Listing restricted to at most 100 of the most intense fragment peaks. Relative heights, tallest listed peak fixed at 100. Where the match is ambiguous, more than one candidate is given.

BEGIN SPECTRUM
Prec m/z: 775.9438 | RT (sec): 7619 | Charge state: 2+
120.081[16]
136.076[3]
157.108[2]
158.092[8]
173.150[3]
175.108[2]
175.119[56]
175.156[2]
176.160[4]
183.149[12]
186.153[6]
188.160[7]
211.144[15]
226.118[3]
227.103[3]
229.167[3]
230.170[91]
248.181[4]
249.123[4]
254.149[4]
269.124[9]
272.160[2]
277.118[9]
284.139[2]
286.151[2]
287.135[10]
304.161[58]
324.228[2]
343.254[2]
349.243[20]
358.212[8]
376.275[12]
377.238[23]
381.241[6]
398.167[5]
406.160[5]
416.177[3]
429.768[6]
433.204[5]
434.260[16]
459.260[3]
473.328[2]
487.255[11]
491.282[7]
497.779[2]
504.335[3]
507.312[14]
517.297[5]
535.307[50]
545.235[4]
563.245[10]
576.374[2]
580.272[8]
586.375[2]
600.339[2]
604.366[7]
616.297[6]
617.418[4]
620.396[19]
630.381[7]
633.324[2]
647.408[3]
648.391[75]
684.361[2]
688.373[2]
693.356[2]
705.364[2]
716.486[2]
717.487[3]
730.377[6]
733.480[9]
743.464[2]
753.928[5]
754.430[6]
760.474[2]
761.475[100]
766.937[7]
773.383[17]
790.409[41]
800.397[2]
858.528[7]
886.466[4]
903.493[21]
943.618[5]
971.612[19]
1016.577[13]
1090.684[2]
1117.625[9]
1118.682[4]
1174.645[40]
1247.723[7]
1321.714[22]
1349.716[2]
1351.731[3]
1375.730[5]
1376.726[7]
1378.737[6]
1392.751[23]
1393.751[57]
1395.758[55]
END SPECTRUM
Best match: (+229.16)-FGTILPIFEER
Conf.: confident, 99%
Molecular formula: C71[13C]4H116N15[15N]O19
Precursor error: +1.5 ppm
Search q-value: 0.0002
Species: Drosophila melanogaster
Neutral mass: 1549.873 Da
Stretches of unproven order: none
Identified fragments:
- 120.081: Imm-F
- 157.108: y1-H2O
- 158.092: y1-NH3
- 175.119: y1
- 183.149: internal LP-CO
- 211.144: internal LP
- 230.170: tag ion
- 249.123: internal FE-CO
- 254.149: internal GTI-H2O
- 272.160: internal GTI
- 277.118: internal FE
- 286.151: y2-H2O
- 287.135: y2-NH3
- 304.161: y2
- 324.228: internal ILP
- 349.243: a1
- 358.212: internal PIF
- 377.238: b1
- 406.160: internal FEE
- 416.177: y3-NH3
- 433.204: y3
- 434.260: b2
- 487.255: internal PIFE
- 507.312: a3
- 517.297: b3-H2O
- 535.307: b3
- 563.245: y4-NH3
- 580.272: y4
- 616.297: internal PIFEE
- 620.396: a4
- 630.381: b4-H2O
- 648.391: b4
- 693.356: y5
- 733.480: a5
- 743.464: b5-H2O
- 761.475: b5
- 766.937: precursor-H2O(2+)
- 773.383: y6-NH3
- 790.409: y6
- 858.528: b6
- 886.466: y7-NH3
- 903.493: y7
- 943.618: a7
- 971.612: b7
- 1016.577: y8
- 1090.684: a8
- 1117.625: y9
- 1118.682: b8
- 1174.645: y10
- 1247.723: b9

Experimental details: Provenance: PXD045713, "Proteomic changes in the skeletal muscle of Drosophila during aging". Material from Drosophila melanogaster was analysed. Conditions of this sample: run type: fraction series; strain: w1118; material: thorax (skeletal muscle), male; mixed conditions: age 1 week and 8 weeks; fraction: 13. Peptides were generated by digestion with trypsin. These are HCD spectra acquired on Orbitrap Fusion.